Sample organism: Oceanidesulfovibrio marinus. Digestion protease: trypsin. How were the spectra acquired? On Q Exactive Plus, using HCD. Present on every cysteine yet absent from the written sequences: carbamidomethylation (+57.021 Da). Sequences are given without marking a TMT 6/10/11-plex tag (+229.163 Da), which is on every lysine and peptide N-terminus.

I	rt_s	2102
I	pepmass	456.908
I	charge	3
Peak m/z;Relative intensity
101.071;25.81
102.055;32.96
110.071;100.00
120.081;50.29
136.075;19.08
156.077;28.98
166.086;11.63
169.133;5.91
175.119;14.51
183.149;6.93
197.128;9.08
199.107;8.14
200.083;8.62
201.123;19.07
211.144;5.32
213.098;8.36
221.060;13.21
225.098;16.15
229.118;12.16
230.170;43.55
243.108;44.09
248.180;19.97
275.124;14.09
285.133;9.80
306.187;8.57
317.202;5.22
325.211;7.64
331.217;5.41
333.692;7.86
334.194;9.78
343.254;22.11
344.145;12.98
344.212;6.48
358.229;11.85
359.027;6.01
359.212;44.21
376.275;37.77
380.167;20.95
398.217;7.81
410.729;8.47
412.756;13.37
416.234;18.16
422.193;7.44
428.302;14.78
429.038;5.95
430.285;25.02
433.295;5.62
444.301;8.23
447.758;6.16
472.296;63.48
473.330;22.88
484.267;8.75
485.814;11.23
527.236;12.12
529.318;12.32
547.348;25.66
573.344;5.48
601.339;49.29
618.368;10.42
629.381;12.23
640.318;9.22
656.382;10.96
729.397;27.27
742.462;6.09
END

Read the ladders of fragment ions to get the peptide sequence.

Precursor neutral mass is 1367.702 Da (m/z 456.908, charge state 3+).

y series, C-terminal end first, starting from the mass of water plus a proton (19.018):
y2 243.108: +224.090 = perhaps H + S (order unknown)
y3 380.167: +137.059 = H
y4 527.236: +147.069 = F
y5 640.318: +113.082 = L/I
Step from the last y ion to MH+: 728.39 = an unread stretch

Stepping through the b ions from the N-terminus, beginning from a proton (1.007):
b1 359.212: +358.205 = E with the terminal +229.16
b2 472.296: +113.084 = L/I
b3 601.339: +129.043 = E
b4 729.397: +128.058 = Q

Putting the steps together: ELEQLFH{224.090}. This is not a full sequence. Each L may be isoleucine.

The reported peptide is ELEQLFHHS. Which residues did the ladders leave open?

- HS: calculated 224.091, observed 224.090
The peptide's calculated mass is 1367.704 Da.

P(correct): 99%
Annotation: immonium Q 101.071 | immonium E 102.055 | immonium H 110.071 | immonium F 120.081 | y2-H2O 225.098 | whole tag 230.170 | y2 243.108 | a1 331.217 | b1 359.212 | y3 380.167 | int. LFH 398.217 | int. FHH 422.193 | a2 444.301 | b2 472.296 | y4 527.236 | a3 573.344 | b3 601.339 | y5 640.318 | b4 729.397